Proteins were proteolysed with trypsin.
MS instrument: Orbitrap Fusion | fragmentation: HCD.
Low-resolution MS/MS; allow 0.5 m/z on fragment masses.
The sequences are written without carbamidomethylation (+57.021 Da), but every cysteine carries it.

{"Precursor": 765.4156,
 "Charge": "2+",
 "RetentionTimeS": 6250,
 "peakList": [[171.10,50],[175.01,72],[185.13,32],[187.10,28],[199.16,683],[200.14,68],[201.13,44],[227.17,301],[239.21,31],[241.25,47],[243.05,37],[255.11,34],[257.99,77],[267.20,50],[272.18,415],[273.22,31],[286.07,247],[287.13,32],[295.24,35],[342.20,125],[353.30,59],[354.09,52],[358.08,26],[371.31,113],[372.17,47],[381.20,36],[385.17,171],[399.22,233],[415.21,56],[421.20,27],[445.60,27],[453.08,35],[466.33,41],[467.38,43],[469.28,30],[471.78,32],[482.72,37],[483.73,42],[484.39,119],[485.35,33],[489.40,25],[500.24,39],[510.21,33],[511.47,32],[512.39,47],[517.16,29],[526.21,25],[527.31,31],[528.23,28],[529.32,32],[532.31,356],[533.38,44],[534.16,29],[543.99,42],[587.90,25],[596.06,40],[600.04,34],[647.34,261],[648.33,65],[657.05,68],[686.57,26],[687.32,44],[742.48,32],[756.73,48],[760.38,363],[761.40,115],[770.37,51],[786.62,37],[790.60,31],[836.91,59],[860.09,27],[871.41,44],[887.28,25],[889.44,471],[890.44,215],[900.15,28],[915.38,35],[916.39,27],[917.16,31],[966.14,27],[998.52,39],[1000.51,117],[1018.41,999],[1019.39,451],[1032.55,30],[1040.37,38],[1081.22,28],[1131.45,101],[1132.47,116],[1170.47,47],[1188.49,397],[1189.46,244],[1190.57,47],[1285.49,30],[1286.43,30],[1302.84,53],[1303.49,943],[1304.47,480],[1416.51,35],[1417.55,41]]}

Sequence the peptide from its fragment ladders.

The precursor ion (m/z 765.4156, charge 2+) has a neutral mass of 1528.817 Da.

The y series is read from the C-terminus and starts from water plus a proton (19.018):
y1 175.01: +155.99 = R
y2 272.18: +97.17 = P
y3 385.17: +112.99 = L/I
y4 532.31: +147.14 = F
y5 647.34: +115.03 = D
y6 760.38: +113.04 = L/I
y7 889.44: +129.06 = E
y8 1018.41: +128.97 = E
y9 1131.45: +113.04 = L/I
y10 1188.49: +57.04 = G
y11 1303.49: +115.00 = D
Beyond the last y ion, up to the whole peptide (MH+): 226.33 = possibly E + P, or L/I + L/I

b ions: N-terminus first, starting mass one proton (1.007):
b2 227.17: +226.16 = possibly E + P, or L/I + L/I
b3 342.20: +115.03 = D
b4 399.22: +57.02 = G
b5 512.39: +113.17 = L/I
b7 770.37: +257.98 = tentatively E + E
b9 998.52: +228.15 = possibly D + L/I, or E + V, or M + P, or N + N

Combined: <gap 226.16>DGLEELDFLPR. These steps give only the mass of each gap. Leu and Ile weigh the same, so both are written L.

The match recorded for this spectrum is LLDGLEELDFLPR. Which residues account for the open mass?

226.16 Da is LL, whose residues add up to 226.168.
Total: 1528.814 Da calculated, 1528.817 Da from the precursor.

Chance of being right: 99%
Assigned peaks: 175.01 y1; 199.16 a2; 227.17 b2; 255.11 y2-NH3; 272.18 y2; 342.20 b3; 371.31 a4; 381.20 b4-H2O; 385.17 y3; 399.22 b4; 484.39 a5; 512.39 b5; 532.31 y4; 533.38 y4 isotope; 647.34 y5; 648.33 y5 isotope; 760.38 y6; 761.40 y6 isotope; 770.37 b7; 871.41 y7-H2O; 889.44 y7; 890.44 y7 isotope; 998.52 b9; 1000.51 y8-H2O; 1018.41 y8; 1019.39 y8 isotope; 1131.45 y9; 1188.49 y10; 1189.46 y10 isotope; 1303.49 y11; 1304.47 y11 isotope